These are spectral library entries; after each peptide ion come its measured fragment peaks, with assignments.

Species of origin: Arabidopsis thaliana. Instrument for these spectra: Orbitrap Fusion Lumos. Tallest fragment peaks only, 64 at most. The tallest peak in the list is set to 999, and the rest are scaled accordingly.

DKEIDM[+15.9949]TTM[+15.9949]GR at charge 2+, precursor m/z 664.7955
110.071	150	?
129.102	999	?
131.097	460	?
136.076	86	?
143.118	112	?
147.113	179	?
159.076	117	?
171.113	93	?
179.107	138	?
209.092	134	?
226.119	344	b2-H2O
234.145	206	?
242.150	139	?
244.129	314	b2
355.160	163	b3-H2O
373.172	418	b3
379.196	103	?
480.224	78	y4
486.256	125	b4
495.798	80	?
501.245	81	?
534.238	79	?
543.232	94	y9^2
544.286	178	?
575.284	90	y10-CH4SO^2
581.271	138	y5
591.791	89	?
600.795	136	?
601.284	239	b5
607.277	111	y10^2
612.257	116	?
623.789	141	?
624.286	151	?
632.301	102	?
632.796	880	precursor-CH4SO^2
632.957	309	?
643.662	126	?
643.998	108	?
649.097	98	?
655.790	165	precursor-H2O^2
658.985	168	?
659.968	84	?
728.306	215	y6
779.338	285	y7-CH4SO
797.841	209	?
803.875	92	?
823.350	86	?
843.334	334	y7
847.389	93	?
847.872	173	?
849.382	82	?
865.387	85	?
875.360	127	?
883.381	79	?
883.888	104	?
886.501	91	?
890.406	140	?
892.419	288	y8-CH4SO
904.350	103	?
933.413	168	?
956.418	398	y8
1021.460	308	y9-CH4SO
1063.488	119	?
1085.460	250	y9
Assignment confidence: 99%

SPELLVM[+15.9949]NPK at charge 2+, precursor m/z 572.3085
115.087	142	?
120.081	122	?
121.078	186	?
129.103	296	y1-H2O
131.097	181	?
136.076	203	?
137.073	756	?
143.082	241	?
145.112	491	?
147.113	177	y1
149.107	122	?
157.097	295	a2
171.113	237	?
173.107	224	?
185.092	280	b2
185.165	119	?
187.144	104	?
201.088	178	?
213.128	120	?
214.119	138	?
215.139	118	?
227.103	166	?
237.138	999	?
244.166	130	y2
265.131	250	?
270.182	249	?
285.138	132	?
296.124	101	b3-H2O
314.135	480	b3
358.209	100	y3
399.224	119	a4
427.219	198	b4
505.244	220	y4
514.752	140	?
528.792	307	y9^2
540.311	192	y5-CH4SO
585.311	127	?
604.313	477	y5
615.287	131	?
639.343	123	?
653.399	170	y6-CH4SO
667.314	155	?
704.370	142	?
717.398	544	y6
727.376	102	?
731.312	346	?
731.429	141	?
761.391	564	?
766.484	129	y7-CH4SO
802.468	399	?
815.379	432	?
830.482	335	y7
843.412	169	?
874.476	258	?
879.377	777	?
902.492	155	?
931.512	207	?
955.433	114	?
959.525	279	y8
972.453	174	?
973.450	323	?
979.438	103	?
1002.550	222	?
1043.439	209	?
Assignment confidence: 99%

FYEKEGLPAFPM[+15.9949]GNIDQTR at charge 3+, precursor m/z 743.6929
120.081	410	immonium F
129.103	138	?
131.097	48	?
136.076	109	immonium Y
141.103	46	int(PA-CO)
147.113	42	?
157.098	81	?
169.098	112	int(PA)
175.119	59	y1
181.098	42	?
185.092	99	?
216.135	39	?
238.119	41	?
240.135	47	?
245.096	108	int(PM[+15.9949])
256.130	68	?
283.144	87	a2
291.111	63	?
311.140	42	b2
316.166	56	int(PAF)
404.227	105	y3
428.250	46	int(KEGL)
468.745	59	?
492.250	225	y9-CH4SO^2
500.262	54	?
504.262	45	?
519.253	106	y4
524.249	999	y9^2
551.284	57	?
555.277	46	?
560.280	61	?
596.342	45	?
597.784	112	y10^2
632.337	65	y5
681.828	62	y12^2
690.345	80	?
699.854	56	?
701.399	104	?
734.367	40	?
734.868	82	?
741.363	89	?
746.382	49	y6
752.363	54	?
803.403	356	y7
841.430	67	?
852.410	74	?
867.427	185	b7
872.455	38	?
886.441	86	y16-H2O^2
922.477	44	?
927.509	61	?
932.478	39	?
950.437	122	y8
983.493	306	y9-CH4SO
999.520	57	?
1007.523	49	a9
1028.553	51	?
1035.516	225	b9
1047.491	524	y9
1143.581	58	?
1154.591	81	a10
1182.584	203	b10
1230.610	106	?
1301.646	77	?
Assignment confidence: 99%

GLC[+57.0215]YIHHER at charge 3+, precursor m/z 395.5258
110.072	224	immonium H
113.063	31	?
120.081	113	?
121.078	84	?
129.102	96	?
131.097	90	?
133.043	177	immonium C(cam)
136.076	111	immonium Y
137.073	25	?
143.118	999	a2
145.050	39	?
161.096	28	?
163.060	23	?
166.061	26	?
171.113	104	b2
175.119	224	y1
179.107	44	?
189.076	38	?
205.097	44	?
217.071	71	?
221.114	44	y3^2
233.092	44	?
249.160	65	?
251.085	28	?
251.151	42	int(IH)
267.109	33	int(HE)
275.125	59	int(HH)
276.090	75	?
277.096	23	?
278.096	24	?
279.080	69	?
289.643	316	y4^2
293.107	27	?
296.106	545	int(C[+57.0215]Y-CO)
304.162	122	y2
319.157	50	?
324.102	216	int(C[+57.0215]Y)
324.200	27	?
337.104	30	?
346.186	93	y5^2
349.134	40	?
350.130	23	?
377.243	36	?
385.736	31	?
406.184	23	?
414.215	28	int(YIH)
424.194	51	y3-NH3
427.717	97	y6^2
434.262	128	?
437.186	44	int(LC[+57.0215]Y)
441.221	470	y3
449.197	28	?
498.727	39	y7-H2O^2
499.221	100	y7-NH3^2
507.733	223	y7^2
507.795	41	?
529.223	23	?
561.253	48	y4-NH3
563.280	23	?
574.243	25	int(C[+57.0215]YIH)
578.280	561	y4
674.341	24	y5-NH3
691.364	311	y5
854.428	50	y6
Assignment confidence: 99%